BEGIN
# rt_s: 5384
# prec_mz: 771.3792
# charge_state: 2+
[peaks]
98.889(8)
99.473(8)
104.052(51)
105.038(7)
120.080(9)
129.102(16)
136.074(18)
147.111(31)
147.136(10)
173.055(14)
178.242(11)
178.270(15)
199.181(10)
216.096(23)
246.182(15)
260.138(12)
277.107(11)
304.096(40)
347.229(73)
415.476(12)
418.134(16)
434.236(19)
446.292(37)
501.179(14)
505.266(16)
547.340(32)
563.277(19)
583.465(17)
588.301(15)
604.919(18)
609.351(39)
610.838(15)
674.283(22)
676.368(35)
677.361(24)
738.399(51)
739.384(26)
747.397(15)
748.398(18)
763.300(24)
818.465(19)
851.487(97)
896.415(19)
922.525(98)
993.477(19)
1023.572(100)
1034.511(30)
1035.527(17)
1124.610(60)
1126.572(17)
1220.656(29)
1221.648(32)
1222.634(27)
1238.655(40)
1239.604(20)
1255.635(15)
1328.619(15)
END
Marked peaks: [(147.111, "y1 +K"), (246.182, "y2 +V"), (347.229, "y3 +T"), (446.292, "y4 +V"), (609.351, "y5 +Y"), (738.399, "y6 +E"), (851.487, "y7 +L"), (922.525, "y8 +A"), (1023.572, "y9 +T"), (1124.610, "y10 +T"), (1238.655, "y11 +N"), (173.055, "b2 +DG"), (304.096, "b3 +M"), (418.134, "b4 +N"), (129.102, "y1-H2O"), (1220.656, "y11-H2O"), (1221.648, "y11-NH3"), (610.838, "y11-H2O 2+"), (501.179, "b5-H2O"), (216.096, "internal NT"), (505.266, "internal LEYV"), (104.052, "M immonium"), (136.074, "Y immonium")]
Ranked matches:
1. DGMNTTALEYVTVK (99%)
Modifications: none; Precursor mass error: -0.3 ppm; Backbone bonds with an ion: 12 of 13

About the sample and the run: The sample: organism: Saccharomyces cerevisiae. Digestion protease: trypsin. Fragmentation | HCD.